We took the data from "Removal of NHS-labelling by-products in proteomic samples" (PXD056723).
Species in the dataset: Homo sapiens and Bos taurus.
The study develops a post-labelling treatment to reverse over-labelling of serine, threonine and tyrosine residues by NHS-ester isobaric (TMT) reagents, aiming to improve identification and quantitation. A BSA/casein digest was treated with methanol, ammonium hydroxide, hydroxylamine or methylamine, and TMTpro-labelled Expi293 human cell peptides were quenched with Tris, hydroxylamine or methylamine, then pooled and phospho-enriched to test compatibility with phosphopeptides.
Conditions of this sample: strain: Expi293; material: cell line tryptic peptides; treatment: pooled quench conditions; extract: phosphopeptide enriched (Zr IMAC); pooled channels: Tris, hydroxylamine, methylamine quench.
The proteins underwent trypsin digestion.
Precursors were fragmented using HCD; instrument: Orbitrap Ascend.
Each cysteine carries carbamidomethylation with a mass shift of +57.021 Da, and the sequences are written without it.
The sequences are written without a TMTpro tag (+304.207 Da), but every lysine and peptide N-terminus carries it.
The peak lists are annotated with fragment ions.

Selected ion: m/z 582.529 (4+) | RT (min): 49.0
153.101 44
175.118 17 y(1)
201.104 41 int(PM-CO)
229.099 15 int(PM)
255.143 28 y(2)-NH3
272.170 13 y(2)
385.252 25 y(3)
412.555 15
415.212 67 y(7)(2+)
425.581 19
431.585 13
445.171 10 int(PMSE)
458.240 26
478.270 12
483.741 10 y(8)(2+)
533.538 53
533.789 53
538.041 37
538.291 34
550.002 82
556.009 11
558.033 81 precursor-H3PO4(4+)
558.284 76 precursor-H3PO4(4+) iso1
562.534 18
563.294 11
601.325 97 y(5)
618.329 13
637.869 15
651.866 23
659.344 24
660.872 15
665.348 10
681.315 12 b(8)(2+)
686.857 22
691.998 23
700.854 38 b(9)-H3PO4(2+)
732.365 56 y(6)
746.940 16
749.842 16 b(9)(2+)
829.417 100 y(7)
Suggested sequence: AERS(+79.97)RS(+79.97)PLHPMSEIPR
Confidence: 90%
Also possible: nothing close
Modified residues: phosphorylation on S4 and phosphorylation on S6
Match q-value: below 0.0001